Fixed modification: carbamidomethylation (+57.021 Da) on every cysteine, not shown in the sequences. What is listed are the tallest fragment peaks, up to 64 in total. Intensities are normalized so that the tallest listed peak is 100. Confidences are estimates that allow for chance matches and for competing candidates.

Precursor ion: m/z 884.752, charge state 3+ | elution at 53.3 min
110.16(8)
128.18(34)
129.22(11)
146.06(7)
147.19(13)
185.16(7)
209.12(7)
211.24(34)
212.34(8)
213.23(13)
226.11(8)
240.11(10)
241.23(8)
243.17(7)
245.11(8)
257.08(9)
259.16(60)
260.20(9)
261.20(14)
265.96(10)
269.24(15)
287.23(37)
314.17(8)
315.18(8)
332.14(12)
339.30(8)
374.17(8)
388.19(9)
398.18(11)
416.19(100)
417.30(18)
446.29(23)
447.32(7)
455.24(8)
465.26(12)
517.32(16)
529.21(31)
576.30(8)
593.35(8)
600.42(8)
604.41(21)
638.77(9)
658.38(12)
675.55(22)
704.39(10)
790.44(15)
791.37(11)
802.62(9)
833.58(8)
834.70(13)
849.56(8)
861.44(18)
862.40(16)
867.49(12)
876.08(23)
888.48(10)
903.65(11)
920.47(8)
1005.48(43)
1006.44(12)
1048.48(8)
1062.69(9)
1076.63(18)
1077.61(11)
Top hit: (+26)-LM(ox)EIAQQQHAQQQAGSADASANNAK (fairly confident)
Mods: an acetaldehyde adduct on the N-terminus and oxidation on M2 | Calculated mass: 2651.2358 Da | Share of listed intensity explained: 57% | Bond coverage: 14 of 24 | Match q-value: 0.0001 | Order taken from the database: L1-M2, Q6-Q13, G15-S16, N23-A24
What each peak is: imm(H) = 110.16 | y1 = 147.19 | a2 = 259.16 | b2-H2O = 269.24 | b2 = 287.23 | y3-H2O = 314.17 | y3-NH3 = 315.18 | y3 = 332.14 | a3 = 388.19 | b3-H2O = 398.18 | b3 = 416.19 | b3 iso1 = 417.30 | y4 = 446.29 | y4 iso1 = 447.32 | y5 = 517.32 | b4 = 529.21 | b5 = 600.42 | y6 = 604.41 | y7 = 675.55 | y8 = 790.44 | y9 = 861.44 | y11 = 1005.48 | y11 iso1 = 1006.44 | y21^2+ = 1062.69 | y12 = 1076.63 | y12 iso1 = 1077.61

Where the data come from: Sample details: organism: Salmonella enterica serovar Typhimurium; material: cells; medium: M9CA medium with glucose. The proteins were cleaved with trypsin. The measurements were made on Orbitrap Fusion Lumos. Expect fragment mass errors of up to 0.5 m/z.